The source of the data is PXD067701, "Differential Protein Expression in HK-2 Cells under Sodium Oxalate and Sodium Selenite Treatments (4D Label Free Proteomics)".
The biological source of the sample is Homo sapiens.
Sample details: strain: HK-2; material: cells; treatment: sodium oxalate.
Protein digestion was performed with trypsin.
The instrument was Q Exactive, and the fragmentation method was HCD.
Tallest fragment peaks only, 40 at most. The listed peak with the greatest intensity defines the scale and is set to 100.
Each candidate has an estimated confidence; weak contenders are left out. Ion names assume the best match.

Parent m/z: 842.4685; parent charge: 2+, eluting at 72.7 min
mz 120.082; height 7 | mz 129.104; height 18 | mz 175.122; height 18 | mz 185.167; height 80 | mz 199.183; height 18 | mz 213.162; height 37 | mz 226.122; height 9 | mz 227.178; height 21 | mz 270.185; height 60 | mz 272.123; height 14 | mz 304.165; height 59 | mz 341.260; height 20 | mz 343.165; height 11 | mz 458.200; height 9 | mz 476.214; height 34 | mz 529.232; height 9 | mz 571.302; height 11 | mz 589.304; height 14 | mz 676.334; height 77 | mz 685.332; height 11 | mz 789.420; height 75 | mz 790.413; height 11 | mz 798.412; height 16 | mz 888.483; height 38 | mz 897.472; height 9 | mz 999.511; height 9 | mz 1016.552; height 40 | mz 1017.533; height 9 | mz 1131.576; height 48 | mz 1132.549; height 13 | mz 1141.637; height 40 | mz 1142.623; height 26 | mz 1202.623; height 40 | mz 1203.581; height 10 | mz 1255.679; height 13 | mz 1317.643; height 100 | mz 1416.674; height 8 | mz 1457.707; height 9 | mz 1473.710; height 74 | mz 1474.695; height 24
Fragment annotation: 175.122 (y1), 1141.637 (y9), 1255.679 (y10), 227.178 (b2), 199.183 (a2)
Best candidate: LIMANPQMQQLIQR
Conf.: moderate
Competing matches: -
Observed mass: 1682.922 Da